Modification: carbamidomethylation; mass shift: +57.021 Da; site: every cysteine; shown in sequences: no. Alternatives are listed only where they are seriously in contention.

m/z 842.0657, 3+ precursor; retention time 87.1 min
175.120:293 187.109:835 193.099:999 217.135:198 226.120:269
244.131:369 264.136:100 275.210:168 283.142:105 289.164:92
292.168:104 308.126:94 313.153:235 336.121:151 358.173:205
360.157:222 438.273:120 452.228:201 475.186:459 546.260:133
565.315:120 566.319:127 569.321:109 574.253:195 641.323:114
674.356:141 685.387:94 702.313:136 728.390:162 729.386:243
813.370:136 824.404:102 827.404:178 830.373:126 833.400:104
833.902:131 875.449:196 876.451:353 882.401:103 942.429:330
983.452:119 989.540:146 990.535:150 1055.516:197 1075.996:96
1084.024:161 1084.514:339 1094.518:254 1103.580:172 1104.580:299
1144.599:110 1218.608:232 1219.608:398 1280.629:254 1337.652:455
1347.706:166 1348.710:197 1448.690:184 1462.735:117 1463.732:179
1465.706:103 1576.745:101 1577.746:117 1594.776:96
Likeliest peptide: SVGNPFDDVQQGPQIDEEMYKK
Probability correct: 99%
Molecular formula: C109H166N28O39S
Calculated monoisotopic mass: 2523.1588 Da
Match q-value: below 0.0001
Taxon: Bombyx mori
Order taken from the database: S1-V2, P5-Q10, P13-Q14
Peaks accounted for: 275.210 y2 +KK | 438.273 y3 +Y | 569.321 y4 +M | 827.404 y6 +EE | 942.429 y7 +D | 1055.516 y8 +I | 1280.629 y10 +PQ | 1337.652 y11 +G | 1465.706 y12 +Q | 1084.024 y18++ | 187.109 b2 +SV | 244.131 b3 +G | 358.173 b4 +N | 1448.690 y12-NH3 | 1576.745 y13-NH3 | 226.120 b3-H2O | 283.142 internal-QGP | 360.157 internal-PFD | 475.186 internal-PFDD | 574.253 internal-PFDDV | 702.313 internal-PFDDVQ | 1577.746 y13-NH3 isotope

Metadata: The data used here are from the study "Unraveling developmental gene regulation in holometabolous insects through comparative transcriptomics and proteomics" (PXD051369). Biological source: Bombyx mori. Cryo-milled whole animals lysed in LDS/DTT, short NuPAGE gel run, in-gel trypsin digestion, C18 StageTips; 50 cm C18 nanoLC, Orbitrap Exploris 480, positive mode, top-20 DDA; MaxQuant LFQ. Recorded for this sample: material: whole animal; time: egg, freshly laid (white); stage: egg. Enzyme used for proteolysis: trypsin. Mass spectrometer: Orbitrap Exploris 480. Fragmentation method: HCD.